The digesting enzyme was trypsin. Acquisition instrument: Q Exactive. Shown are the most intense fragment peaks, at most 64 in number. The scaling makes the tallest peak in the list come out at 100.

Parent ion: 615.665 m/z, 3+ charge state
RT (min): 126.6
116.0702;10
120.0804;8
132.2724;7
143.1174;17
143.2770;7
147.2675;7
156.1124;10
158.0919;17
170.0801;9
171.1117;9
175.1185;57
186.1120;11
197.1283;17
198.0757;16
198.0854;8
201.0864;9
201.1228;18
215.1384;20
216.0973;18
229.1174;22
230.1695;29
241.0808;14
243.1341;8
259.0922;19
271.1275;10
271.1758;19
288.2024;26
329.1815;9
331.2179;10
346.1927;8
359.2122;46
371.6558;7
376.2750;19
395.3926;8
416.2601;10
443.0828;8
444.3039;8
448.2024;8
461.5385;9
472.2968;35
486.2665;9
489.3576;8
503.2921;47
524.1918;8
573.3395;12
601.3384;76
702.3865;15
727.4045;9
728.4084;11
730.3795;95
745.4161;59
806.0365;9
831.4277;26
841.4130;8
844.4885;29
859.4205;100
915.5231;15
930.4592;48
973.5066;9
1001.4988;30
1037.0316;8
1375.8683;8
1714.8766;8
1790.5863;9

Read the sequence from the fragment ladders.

The precursor, m/z 615.665 with charge state 3+, has neutral mass 1843.973 Da.

y-ion series, C-terminus onward, starting at 19.018 (water plus a proton):
y1 175.1185: +156.1007 = R
y2 288.2024: +113.0839 = L/I
y3 416.2601: +128.0577 = Q
y4 503.2921: +87.0320 = S
y6 745.4161: +242.1240 = a gap that fits E + L/I (order open)
y7 844.4885: +99.0724 = V
y8 915.5231: +71.0346 = A
Spacing between the final y ion and MH+: 929.46 = a gap, not read here

Reading the b ions from the N-terminus, with a proton (1.007) as the start:
b1 359.2122: +358.2049 = E with the terminal +229.16
b2 472.2968: +113.0846 = L/I
b3 601.3384: +129.0416 = E
b4 730.3795: +129.0411 = a mass that would fit E
b5 859.4205: +129.0410 = E
b6 930.4592: +71.0387 = A
b7 1001.4988: +71.0396 = A

Result: [TMT6plex]-ELE[129.0411]EAAV[242.1240]SQLR, incomplete where a mass is shown. L = Leu or Ile.

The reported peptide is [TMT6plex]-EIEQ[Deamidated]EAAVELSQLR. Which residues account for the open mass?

Q[Deamidated] accounts for the 129.0411 gap (calc. 129.043).
EL accounts for the 242.1240 gap (calc. 242.127).
Its calculated mass is 1843.973 Da, and the precursor gives 1843.973.

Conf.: near certain
Explained peaks:
143.1174 → int(AV-CO)
158.0919 → y1-NH3
171.1117 → int(AV)
175.1185 → y1
198.0854 → int(SQ-H2O)
201.0864 → int(EA)
201.1228 → int(LS)
215.1384 → int(IE-CO)
216.0973 → int(SQ)
229.1174 → int(VE)
230.1695 → whole tag
241.0808 → int(EQ[Deamidated]-H2O)
243.1341 → int(IE)
259.0922 → int(EQ[Deamidated])
271.1758 → y2-NH3
288.2024 → y2
329.1815 → int(LSQ)
331.2179 → a1
359.2122 → b1
416.2601 → y3
444.3039 → a2
472.2968 → b2
486.2665 → y4-NH3
503.2921 → y4
573.3395 → a3
601.3384 → b3
702.3865 → a4
727.4045 → y6-H2O
730.3795 → b4
745.4161 → y6
831.4277 → a5
841.4130 → b5-H2O
844.4885 → y7
859.4205 → b5
915.5231 → y8
930.4592 → b6
973.5066 → a7
1001.4988 → b7